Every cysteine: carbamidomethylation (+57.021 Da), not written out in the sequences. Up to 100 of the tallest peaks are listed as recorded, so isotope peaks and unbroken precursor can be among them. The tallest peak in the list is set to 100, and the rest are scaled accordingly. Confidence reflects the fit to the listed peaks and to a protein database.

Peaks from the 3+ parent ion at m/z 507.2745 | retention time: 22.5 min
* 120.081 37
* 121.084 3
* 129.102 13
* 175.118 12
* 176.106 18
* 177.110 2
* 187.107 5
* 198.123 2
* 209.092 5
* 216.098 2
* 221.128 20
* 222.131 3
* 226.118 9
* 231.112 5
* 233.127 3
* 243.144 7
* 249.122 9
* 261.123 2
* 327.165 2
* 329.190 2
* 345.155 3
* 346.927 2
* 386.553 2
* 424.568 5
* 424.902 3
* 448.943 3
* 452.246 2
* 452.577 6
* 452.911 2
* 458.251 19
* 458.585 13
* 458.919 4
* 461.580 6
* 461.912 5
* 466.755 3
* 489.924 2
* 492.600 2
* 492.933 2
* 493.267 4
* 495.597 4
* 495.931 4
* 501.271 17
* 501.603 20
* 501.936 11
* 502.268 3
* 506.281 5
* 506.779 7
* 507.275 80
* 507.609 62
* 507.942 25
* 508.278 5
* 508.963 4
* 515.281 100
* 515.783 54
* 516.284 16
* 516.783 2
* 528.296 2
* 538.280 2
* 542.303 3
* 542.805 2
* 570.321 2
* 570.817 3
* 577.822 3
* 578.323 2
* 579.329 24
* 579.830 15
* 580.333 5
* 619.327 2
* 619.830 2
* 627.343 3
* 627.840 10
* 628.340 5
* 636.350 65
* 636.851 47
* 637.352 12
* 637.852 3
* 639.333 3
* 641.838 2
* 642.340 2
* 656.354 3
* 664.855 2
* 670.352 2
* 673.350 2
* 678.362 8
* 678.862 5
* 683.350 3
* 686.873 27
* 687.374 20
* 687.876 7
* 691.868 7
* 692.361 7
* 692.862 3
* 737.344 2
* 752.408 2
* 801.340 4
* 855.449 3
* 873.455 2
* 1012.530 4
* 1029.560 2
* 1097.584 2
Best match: FTNKPYLTSHRR - high, 99%
Chemical formula: C68H106N22O18
Monoisotopic mass: 1518.8055 Da
Matched intensity: 83%
Protein match: DNA-binding protein REPIN1 (REPIN1, Q9BWE0)
Location: 273-284
Precursor neutral mass: 1518.802 Da
Residues the ladder does not order: Y6-L7, T8-R11
Annotated peaks: 175.12 y1, 656.35 y5, 466.76 y7++, 1029.56 y8, 515.28 y8++, 579.33 y9++, 386.55 y9+++, 636.35 y10++, 424.57 y10+++, 686.87 y11++, 458.25 y11+++, 249.12 b2, 673.35 b11++, 538.28 y4-NH3, 639.33 y5-NH3, 752.41 y6-NH3, 1012.53 y8-NH3, 570.32 y9-H2O++, 570.82 y9-NH3++, 627.34 y10-H2O++, 627.84 y10-NH3++, 678.36 y11-NH3++, 231.11 b2-H2O, 345.16 b3-H2O, 221.13 a2, 501.27 parent-H2O+++, 501.60 parent-NH3+++, 507.28 parent+++, 216.10 internal-TN, 233.13 internal-PY-CO, 243.14 internal-NK, 261.12 internal-PY, 120.08 imm. F, 121.08 imm. F M+1, 222.13 a2 M+1, 424.90 y10+++ M+1, 458.59 y11+++ M+1, 458.92 y11+++ M+2, 501.94 parent-NH3+++ M+1, 502.27 parent-NH3+++ M+2, 507.61 parent+++ M+1, 507.94 parent+++ M+2, 508.28 parent+++ M+3, 515.78 y8++ M+1, 516.28 y8++ M+2, 516.78 y8++ M+3, 579.83 y9++ M+1, 580.33 y9++ M+2, 628.34 y10-NH3++ M+1, 636.85 y10++ M+1, 637.35 y10++ M+2, 637.85 y10++ M+3, 678.86 y11-NH3++ M+1, 687.37 y11++ M+1, 687.88 y11++ M+2

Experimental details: Organism: Homo sapiens. The digesting enzyme was trypsin. Dissociation method: HCD.